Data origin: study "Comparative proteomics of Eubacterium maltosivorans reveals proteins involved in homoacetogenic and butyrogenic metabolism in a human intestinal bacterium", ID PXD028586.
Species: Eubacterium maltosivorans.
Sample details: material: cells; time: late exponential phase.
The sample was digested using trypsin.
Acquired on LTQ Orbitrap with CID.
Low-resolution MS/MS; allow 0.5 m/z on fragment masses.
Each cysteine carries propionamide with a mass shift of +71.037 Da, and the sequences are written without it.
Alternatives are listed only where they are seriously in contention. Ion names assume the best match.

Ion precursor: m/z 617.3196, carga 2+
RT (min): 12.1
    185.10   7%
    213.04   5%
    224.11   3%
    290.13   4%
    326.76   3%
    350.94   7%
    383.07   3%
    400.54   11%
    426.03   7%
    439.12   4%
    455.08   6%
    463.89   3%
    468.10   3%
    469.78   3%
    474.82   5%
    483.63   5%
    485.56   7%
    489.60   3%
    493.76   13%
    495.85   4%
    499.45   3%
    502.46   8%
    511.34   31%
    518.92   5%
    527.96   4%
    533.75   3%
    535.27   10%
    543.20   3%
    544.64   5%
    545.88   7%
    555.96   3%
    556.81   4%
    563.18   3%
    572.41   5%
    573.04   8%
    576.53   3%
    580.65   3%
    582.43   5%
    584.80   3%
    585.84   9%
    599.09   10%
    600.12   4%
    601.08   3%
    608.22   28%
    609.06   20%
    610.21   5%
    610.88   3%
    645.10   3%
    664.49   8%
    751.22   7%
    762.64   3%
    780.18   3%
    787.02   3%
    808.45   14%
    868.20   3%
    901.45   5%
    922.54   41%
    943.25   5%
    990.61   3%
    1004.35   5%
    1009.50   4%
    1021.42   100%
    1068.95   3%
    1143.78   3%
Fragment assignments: y5+ 535.27, y6+ 664.49, y8+ 808.45, y9+ 922.54, y10+ 1021.42, y10++ 511.34, y10-H2O++ 502.46, a2+ 185.10, p-H2O++ 608.22
ID: IVVNGSETGTEK (prob. 0.99)
Modified residues: none
Chemical formula: C51H88N14O21
Theoretical neutral mass: 1232.6248 Da
Share of listed intensity explained: 48%
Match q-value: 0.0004
Observed mass: 1232.625 Da